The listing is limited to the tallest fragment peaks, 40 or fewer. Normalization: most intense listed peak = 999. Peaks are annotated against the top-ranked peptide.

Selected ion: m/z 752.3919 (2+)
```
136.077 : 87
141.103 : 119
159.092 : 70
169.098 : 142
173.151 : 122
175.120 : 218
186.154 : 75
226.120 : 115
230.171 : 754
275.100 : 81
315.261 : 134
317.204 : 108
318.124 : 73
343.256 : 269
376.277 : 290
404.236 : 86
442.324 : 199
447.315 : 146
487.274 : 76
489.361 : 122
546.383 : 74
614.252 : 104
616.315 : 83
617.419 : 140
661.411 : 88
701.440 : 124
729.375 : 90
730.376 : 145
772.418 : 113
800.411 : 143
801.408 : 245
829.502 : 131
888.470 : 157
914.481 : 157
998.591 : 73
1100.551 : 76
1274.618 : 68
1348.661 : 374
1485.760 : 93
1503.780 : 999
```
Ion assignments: y1 at 175.120 | y8 at 888.470 | y10 at 1100.551 | b1 at 317.204 | b2 at 404.236 | b4 at 616.315 | b6 at 801.408 | b7 at 914.481 | y2-NH3 at 318.124 | prec at 1503.780 | intact tag at 230.171
Best match: (tmt)-SSPDNALLAAC(cam)R [near certain]
Modifications: a TMT 6/10/11-plex tag on the N-terminus and carbamidomethylation on C11 | Monoisotopic mass: 1502.7714 Da | Mass error: -1.4 ppm | Explained intensity: 44% | Bond coverage: 6 of 11 | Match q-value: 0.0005 | Species: Cupriavidus necator | Precursor neutral mass: 1502.769 Da | Residues the ladder does not order: P3-D4, N5-A6, L8-C11

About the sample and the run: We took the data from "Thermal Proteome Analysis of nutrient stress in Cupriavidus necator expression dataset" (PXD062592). This one is from Cupriavidus necator H16. Conditions of this sample: strain: H16; material: cells. Protease used: trypsin. Mass spectrometer used: Q Exactive. Charge deconvolution was applied to those fragments whose charge was readable.